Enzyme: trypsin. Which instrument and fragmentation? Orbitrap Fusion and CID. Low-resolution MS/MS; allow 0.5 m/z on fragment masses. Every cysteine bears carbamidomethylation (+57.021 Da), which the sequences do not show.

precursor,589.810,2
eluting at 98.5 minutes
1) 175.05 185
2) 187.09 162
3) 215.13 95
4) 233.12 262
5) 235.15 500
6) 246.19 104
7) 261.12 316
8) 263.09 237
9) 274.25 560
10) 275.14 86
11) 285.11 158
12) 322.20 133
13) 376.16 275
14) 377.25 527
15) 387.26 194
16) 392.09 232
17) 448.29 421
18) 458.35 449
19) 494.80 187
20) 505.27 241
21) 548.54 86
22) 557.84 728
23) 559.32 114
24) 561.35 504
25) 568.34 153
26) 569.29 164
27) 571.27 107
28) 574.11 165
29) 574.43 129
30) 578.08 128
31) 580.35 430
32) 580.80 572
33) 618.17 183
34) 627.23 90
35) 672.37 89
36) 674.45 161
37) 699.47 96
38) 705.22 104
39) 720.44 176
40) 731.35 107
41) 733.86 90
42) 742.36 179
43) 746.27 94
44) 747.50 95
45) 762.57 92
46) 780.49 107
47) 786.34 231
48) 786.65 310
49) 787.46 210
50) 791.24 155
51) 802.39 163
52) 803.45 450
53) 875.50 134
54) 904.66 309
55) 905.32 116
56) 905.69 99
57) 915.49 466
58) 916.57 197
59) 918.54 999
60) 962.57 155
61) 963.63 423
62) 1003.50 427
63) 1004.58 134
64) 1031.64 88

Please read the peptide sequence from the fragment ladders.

From precursor m/z 589.810 and charge 2+, the neutral mass comes to 1177.605 Da.

Take water plus a proton (19.018) as the start and read the y series from the C-terminus:
y2 246.19: +227.17 = tentatively A + R, or K/Q + V, or L/I + N, order unknown
y3 377.25: +131.06 = M
y4 448.29: +71.04 = A
y5 561.35: +113.06 = L/I
y6 674.45: +113.10 = L/I
y7 803.45: +129.00 = E
y8 918.54: +115.09 = D
y9 1031.64: +113.10 = L/I
From the last y ion to the intact peptide (MH+): 146.97 = a gap consistent with F, or M(+15.99)

b-ion ladder, read starting at the N-terminus, from a single proton (1.007):
b2 261.12: +260.11 = tentatively E + M, or F + L/I, or L/I + M(+15.99), or P + Y, order unknown
b3 376.16: +115.04 = D
b4 505.27: +129.11 = E
b5 618.17: +112.90 = L/I
b6 731.35: +113.18 = L/I
b7 802.39: +71.04 = A
Step from the last b ion to MH+ less water: 358.21 = unidentified residues

These steps get as far as <gap 146.97>LDELLAM<gap 227.17>, leaving the gaps open. Leu and Ile weigh the same, so both are written L.

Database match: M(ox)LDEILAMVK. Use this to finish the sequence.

146.97: M(ox), 147.035 by calculation
227.17: VK, 227.163 by calculation
The whole peptide comes to 1177.609 Da, against 1177.605 measured.

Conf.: high
Assigned peaks: {"y8": 918.54, "parent-H2O++": 580.80, "y3": 377.25, "y5": 561.35, "b8-H2O": 915.49, "y7": 803.45, "y4": 448.29, "b2": 261.12, "b3": 376.16, "a2": 233.12, "b4": 505.27, "b8-H2O isotope": 916.57, "b5": 618.17, "b7": 802.39, "y6": 674.45, "b6": 731.35, "y2": 246.19, "y9": 1031.64}